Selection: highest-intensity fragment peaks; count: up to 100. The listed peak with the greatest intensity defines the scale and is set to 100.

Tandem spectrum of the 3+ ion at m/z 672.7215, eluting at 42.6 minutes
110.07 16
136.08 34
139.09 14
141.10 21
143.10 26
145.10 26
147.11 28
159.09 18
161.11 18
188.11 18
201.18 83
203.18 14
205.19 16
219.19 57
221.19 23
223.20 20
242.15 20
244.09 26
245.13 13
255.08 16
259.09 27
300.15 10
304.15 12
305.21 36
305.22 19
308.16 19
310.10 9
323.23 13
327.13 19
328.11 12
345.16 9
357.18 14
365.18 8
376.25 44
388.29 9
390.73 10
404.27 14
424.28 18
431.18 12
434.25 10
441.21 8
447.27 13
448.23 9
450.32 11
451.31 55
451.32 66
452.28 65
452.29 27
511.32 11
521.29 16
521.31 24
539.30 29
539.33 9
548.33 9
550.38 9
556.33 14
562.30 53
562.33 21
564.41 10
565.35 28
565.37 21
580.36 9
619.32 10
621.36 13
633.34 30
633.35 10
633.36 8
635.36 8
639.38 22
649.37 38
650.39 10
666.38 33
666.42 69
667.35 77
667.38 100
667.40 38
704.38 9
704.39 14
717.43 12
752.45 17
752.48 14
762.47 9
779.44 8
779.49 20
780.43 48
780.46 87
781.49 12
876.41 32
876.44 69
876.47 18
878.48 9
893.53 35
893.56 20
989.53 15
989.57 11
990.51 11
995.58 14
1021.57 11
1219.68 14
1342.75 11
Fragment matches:
ion	m/z
y1	451.32
y2	565.37
y3	666.42
y4	779.49
y6	995.58
y7++	562.33
b1	452.28
b2	539.30
b3	667.38
b4	780.46
b5	893.53
y2-NH3	548.33
y4-NH3	762.47
y9-H2O++	666.38
b2-H2O	521.31
b3-H2O	649.37
b8-H2O	1219.68
a1	424.28
a2	511.32
a3	639.38
internal IQD	357.18
Putative peptide: [iTRAQ8plex]-FSQIIQDTITNK[iTRAQ8plex]
ID confidence: 0.99
Elemental formula: C76[13C]14H150N22[15N]2O27; Matched intensity: 31%; Precursor neutral mass: 2015.143 Da; Residues whose order the peaks leave open: D7-T8

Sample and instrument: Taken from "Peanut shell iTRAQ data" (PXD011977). Species sampled: Arachis hypogaea. The sample: run type: fraction series; material: shell; extract: high-pH reversed-phase peptide fraction; itraq channels: mixed treatment conditions. The peptides come from proteins digested with trypsin. The instrument in this experiment was TripleTOF 5600.